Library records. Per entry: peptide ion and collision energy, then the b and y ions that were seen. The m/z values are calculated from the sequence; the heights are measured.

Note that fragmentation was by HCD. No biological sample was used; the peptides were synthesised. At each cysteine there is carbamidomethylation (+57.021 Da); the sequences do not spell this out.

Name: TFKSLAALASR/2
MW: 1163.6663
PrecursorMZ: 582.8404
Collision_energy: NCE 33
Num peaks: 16
175.119 107 y1
249.123 81 b2
262.151 19 y2
333.188 50 y3
377.218 42 b3
446.272 51 y4
458.782 373 y9²⁺
464.250 93 b4
517.309 178 y5
577.334 26 b5
588.346 408 y6
701.430 322 y7
719.409 89 b7
788.462 999 y8
916.557 346 y9
990.562 23 b10

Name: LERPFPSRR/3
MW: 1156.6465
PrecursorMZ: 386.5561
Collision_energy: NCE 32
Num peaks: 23
166.114 21 y2²⁺
175.119 884 y1
200.121 72 b3²⁺
209.630 16 y3²⁺
243.134 151 b2
248.648 25 b4²⁺
258.156 285 y4²⁺
322.182 33 b5²⁺
331.220 35 y2
331.690 113 y5²⁺
370.708 18 b6²⁺
380.217 999 y6²⁺
399.235 355 b3
418.252 119 y3
458.267 57 y7²⁺
492.275 146 b8²⁺
496.288 65 b4
515.305 430 y4
522.789 152 y8²⁺
643.356 317 b5
662.373 47 y5
759.426 80 y6
827.441 37 b7

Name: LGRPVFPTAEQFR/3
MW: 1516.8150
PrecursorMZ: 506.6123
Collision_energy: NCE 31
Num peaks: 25
171.113 75 b2
175.119 52 y1
262.171 34 b5²⁺
322.187 33 y2
327.214 98 b3
335.705 74 b6²⁺
384.232 57 b7²⁺
424.267 14 b4
424.717 298 y7²⁺
434.756 14 b8²⁺
450.246 164 y3
470.274 7 b9²⁺
498.251 9 y8²⁺
523.335 551 b5
579.289 298 y4
650.326 529 y5
670.404 999 b6
674.362 9 y11²⁺
702.873 50 y12²⁺
751.373 463 y6
848.426 373 y7
868.504 27 b8
939.541 16 b9
995.495 7 y8
1068.584 8 b10

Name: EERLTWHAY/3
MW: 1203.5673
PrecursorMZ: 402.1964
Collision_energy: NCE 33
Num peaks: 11
182.081 517 y1
253.118 183 y2
390.177 999 y3
415.194 151 b3
473.748 32 y7²⁺
528.278 77 b4
538.270 67 y8²⁺
576.257 402 y4
629.325 36 b5
677.304 169 y5
815.405 44 b6

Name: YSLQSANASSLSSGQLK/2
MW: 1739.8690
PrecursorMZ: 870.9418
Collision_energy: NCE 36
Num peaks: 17
147.113 229 y1
251.103 636 b2
260.197 293 y2
364.187 62 b3
388.255 131 y3
445.277 510 y4
492.245 120 b4
532.309 570 y5
619.341 999 y6
732.425 319 y7
819.457 538 y8
906.489 764 y9
977.526 527 y10
1091.569 414 y11
1162.606 384 y12
1249.638 695 y13
1377.697 86 y14

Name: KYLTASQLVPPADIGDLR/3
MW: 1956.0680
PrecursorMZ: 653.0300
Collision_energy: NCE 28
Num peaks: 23
175.119 13 y1
288.203 210 y2
396.716 33 b7²⁺
405.250 12 b3
428.730 73 y8²⁺
453.258 51 b8²⁺
460.251 12 y4
477.256 999 y9²⁺
502.792 8 b9²⁺
506.297 10 b4
526.790 5 y10²⁺
551.319 8 b10²⁺
573.336 50 y5
577.334 22 b5
664.366 14 b6
688.362 18 y6
759.400 22 y7
792.425 232 b7
856.452 137 y8
905.509 316 b8
953.505 715 y9
1004.578 310 b9
1052.573 13 y10